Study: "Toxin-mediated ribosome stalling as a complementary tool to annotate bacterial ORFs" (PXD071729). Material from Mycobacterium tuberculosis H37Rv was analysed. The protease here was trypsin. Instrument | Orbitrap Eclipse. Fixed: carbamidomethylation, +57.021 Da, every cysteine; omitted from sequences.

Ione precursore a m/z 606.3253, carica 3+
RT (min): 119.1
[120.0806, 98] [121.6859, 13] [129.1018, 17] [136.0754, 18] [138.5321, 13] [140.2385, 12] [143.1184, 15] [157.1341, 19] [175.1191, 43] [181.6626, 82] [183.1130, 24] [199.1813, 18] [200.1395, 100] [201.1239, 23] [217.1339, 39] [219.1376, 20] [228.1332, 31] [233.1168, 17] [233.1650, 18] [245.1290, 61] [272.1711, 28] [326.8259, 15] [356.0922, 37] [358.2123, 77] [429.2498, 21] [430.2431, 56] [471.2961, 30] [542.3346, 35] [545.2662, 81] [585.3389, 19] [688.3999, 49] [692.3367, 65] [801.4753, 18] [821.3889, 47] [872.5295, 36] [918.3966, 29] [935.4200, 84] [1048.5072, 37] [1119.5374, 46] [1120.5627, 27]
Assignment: NLPFLIAINEFDSAPR (very high, 99%)
Modified residues: none; Calculated mass: 1815.9519 Da; Bonds covered: 10 of 15; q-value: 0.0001; From protein: Probable ATP/GTP-binding protein (Rv3362c, O50391); Taxon: Mycobacterium tuberculosis
Peak labels:
[120.0806, 98] [imm. F] [121.6859, 13] [unknown] [129.1018, 17] [unknown] [136.0754, 18] [unknown] [138.5321, 13] [unknown] [140.2385, 12] [unknown] [143.1184, 15] [unknown] [157.1341, 19] [unknown] [175.1191, 43] [y1+] [181.6626, 82] [unknown] [183.1130, 24] [unknown] [199.1813, 18] [unknown] [200.1395, 100] [a2+] [201.1239, 23] [unknown] [217.1339, 39] [int. PF-CO] [219.1376, 20] [unknown] [228.1332, 31] [b2+] [233.1168, 17] [unknown] [233.1650, 18] [unknown] [245.1290, 61] [int. PF] [272.1711, 28] [y2+] [326.8259, 15] [unknown] [356.0922, 37] [unknown] [358.2123, 77] [int. LPF] [429.2498, 21] [unknown] [430.2431, 56] [y4+] [471.2961, 30] [int. LPFL] [542.3346, 35] [int. PFLIA] [545.2662, 81] [y5+] [585.3389, 19] [b5+] [688.3999, 49] [unknown] [692.3367, 65] [y6+] [801.4753, 18] [unknown] [821.3889, 47] [unknown] [872.5295, 36] [unknown] [918.3966, 29] [y8-NH3+] [935.4200, 84] [y8+] [1048.5072, 37] [y9+] [1119.5374, 46] [y10+] [1120.5627, 27] [unknown]